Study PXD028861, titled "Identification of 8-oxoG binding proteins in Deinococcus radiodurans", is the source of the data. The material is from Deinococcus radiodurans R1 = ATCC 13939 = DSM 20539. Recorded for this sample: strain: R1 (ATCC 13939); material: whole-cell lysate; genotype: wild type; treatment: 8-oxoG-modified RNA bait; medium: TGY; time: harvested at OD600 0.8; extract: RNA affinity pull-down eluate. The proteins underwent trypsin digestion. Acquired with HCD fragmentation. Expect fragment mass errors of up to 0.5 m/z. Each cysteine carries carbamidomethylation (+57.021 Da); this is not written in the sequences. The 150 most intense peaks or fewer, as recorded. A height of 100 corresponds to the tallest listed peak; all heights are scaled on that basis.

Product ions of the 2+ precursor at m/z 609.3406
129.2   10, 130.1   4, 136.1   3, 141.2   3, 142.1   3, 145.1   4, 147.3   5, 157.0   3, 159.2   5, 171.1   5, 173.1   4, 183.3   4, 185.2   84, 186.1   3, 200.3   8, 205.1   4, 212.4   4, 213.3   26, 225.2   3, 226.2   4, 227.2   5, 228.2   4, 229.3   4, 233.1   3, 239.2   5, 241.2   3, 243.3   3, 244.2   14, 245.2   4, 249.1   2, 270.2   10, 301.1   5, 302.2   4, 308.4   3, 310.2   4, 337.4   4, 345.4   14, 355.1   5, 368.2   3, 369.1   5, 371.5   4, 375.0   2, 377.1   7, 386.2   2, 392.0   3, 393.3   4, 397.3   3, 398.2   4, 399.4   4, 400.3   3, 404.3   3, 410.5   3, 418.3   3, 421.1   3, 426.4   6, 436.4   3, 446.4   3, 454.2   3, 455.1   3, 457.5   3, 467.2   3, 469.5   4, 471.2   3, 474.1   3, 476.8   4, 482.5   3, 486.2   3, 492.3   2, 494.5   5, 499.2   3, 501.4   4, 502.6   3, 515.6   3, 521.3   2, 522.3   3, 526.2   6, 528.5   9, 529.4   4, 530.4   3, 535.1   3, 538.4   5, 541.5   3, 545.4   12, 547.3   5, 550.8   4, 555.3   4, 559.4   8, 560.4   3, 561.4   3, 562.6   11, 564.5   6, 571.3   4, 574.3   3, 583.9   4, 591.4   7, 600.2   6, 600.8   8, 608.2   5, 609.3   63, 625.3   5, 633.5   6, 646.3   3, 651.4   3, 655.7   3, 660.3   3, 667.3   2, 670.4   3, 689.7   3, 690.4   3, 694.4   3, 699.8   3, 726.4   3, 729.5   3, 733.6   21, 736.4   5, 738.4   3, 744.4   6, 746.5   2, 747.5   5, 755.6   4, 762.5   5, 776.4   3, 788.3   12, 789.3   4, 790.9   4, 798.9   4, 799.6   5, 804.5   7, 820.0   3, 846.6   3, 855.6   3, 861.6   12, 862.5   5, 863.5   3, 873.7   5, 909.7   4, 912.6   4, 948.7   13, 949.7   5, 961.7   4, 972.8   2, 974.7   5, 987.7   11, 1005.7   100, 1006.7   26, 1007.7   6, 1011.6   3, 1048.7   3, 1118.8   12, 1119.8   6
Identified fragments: 147.3 = y1 +K; 244.2 = y2 +P; 345.4 = y3 +T; 545.4 = y5 +TV; 733.6 = y7 +TS; 804.5 = y8 +A; 861.6 = y9 +G; 948.7 = y10 +S; 1005.7 = y11 +G; 1118.8 = y12 +I; 213.3 = b2 +VI; 270.2 = b3 +G; 974.7 = b11; 129.2 = y1-18; 528.5 = y5-17; 987.7 = y11-18; 855.6 = b10-18; 185.2 = a2; 529.4 = y5-17 isotope; 862.5 = y9 isotope; 949.7 = y10 isotope; 1006.7 = y11 isotope; 1119.8 = y12 isotope
Peptide: VIGSGATSTVTPK [0.99]
Mods: none
Molecular formula: C52H92N14O19
Precursor mass error: +0.3 ppm